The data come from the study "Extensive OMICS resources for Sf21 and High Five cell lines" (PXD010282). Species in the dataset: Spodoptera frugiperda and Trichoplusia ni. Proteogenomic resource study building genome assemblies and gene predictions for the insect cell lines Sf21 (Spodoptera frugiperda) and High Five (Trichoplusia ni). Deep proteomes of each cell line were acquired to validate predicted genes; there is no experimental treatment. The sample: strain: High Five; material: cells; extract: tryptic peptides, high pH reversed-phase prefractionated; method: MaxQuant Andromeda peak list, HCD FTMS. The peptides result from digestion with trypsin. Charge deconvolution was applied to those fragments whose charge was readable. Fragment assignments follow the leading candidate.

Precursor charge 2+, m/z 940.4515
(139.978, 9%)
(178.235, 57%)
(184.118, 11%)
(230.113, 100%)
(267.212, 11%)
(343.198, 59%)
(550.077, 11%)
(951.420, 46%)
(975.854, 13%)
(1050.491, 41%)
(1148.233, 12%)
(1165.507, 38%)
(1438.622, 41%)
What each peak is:
b2+	230.113
b3+	343.198
y9+	951.420
y10+	1050.491
y11+	1165.507
y13+	1438.622
Best candidate: TQLVC(cam)LDVGC(cam)NTGDLSK (90%)
Mods: carbamidomethylation on C5 and carbamidomethylation on C10
Calculated monoisotopic mass: 1878.8815 Da
Precursor mass error: +3.7 ppm
Intensity explained: 72%
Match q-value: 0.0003
Protein match: RNA methyltransferase (LOC113506958, A0A7E5WZI3)
Protein's organism: Trichoplusia ni
Observed mass: 1878.888 Da
Order not fixed by the main ion series: T1-Q2, C5-L6, G9-K17